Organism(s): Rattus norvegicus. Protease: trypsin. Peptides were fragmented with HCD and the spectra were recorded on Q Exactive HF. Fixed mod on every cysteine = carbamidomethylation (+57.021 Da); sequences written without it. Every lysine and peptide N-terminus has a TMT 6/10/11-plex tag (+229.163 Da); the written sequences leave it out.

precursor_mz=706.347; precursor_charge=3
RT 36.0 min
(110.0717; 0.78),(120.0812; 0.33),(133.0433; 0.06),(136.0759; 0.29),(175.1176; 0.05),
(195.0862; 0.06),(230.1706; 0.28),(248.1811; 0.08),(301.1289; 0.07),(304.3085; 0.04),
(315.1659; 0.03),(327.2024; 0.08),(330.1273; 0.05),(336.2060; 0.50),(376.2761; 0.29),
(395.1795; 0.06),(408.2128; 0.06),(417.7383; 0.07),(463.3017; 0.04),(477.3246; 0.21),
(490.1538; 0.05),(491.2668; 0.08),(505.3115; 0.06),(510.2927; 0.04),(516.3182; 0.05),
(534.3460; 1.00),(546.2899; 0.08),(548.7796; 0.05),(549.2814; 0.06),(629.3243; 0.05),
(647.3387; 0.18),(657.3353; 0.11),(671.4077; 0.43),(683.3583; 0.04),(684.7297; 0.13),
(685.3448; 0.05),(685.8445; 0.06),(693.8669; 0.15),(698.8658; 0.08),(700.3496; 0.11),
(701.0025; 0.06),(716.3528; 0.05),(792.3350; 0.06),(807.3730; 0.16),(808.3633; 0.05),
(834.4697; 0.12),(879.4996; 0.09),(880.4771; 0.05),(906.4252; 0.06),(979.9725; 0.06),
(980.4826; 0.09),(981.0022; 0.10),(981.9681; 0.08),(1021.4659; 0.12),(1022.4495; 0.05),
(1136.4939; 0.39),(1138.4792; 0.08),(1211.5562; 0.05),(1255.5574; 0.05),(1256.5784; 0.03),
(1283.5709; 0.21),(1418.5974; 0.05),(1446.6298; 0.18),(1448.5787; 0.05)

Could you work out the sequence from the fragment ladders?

Charge 3+ and m/z 706.347 put the neutral mass of the precursor at 2116.019 Da.

y ions read from the C-terminal end; the starting point is water plus a proton (19.018):
y1 376.2761: +357.2583 = K(+229.16)
y2 477.3246: +101.0485 = T
y3 534.3460: +57.0214 = G
y4 671.4077: +137.0617 = H
y5 834.4697: +163.0620 = Y
From the final y ion to the whole peptide (MH+): 1282.56 = residues not identified by this step

The b ions, taken from the N-terminus, build up from a proton (1.007):
b ion 546.2899: +545.2826 = perhaps C(+57.02) + R, after taking off the terminal +229.16 (order unknown)
b ion 647.3387: +101.0488 = T
b ion 807.3730: +160.0343 = C(+57.02)
b ion 1021.4659: +214.0929 = perhaps D + V (order unknown)
b ion 1136.4939: +115.0280 = D
b ion 1283.5709: +147.0770 = F
b ion 1446.6298: +163.0589 = Y

Reading, N- to C-terminus: <gap 545.2826>TC<gap 214.0929>DFYHGTK (unresolved stretches are given as masses).

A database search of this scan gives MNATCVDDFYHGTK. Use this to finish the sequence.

Gap 545.2826 -> [+229.1629]-MNA (545.283)
Gap 214.0929 -> VD (214.095)
Total: 2116.012 Da calculated, 2116.019 Da from the precursor.

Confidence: 99%
Identified fragments:
376.28	y1 +K
477.32	y2 +T
534.35	y3 +G
671.41	y4 +H
336.21	y4(2+)
834.47	y5 +Y
417.74	y5(2+)
491.27	y6(2+) +F
548.78	y7(2+) +D
546.29	b3 +MNA
647.34	b4 +T
807.37	b5 +C
1021.47	b7 +VD
1136.49	b8 +D
1283.57	b9 +F
1446.63	b10 +Y
792.34	b11(2+) +H
327.20	y4-18(2+)
629.32	b4-18
700.35	p-18(3+)
195.09	HG internal
301.13	YH internal
330.13	VDD internal
110.07	imm H
120.08	imm F
133.04	imm C(cam)
136.08	imm Y
230.17	intact tag
549.28	y7(2+) M+1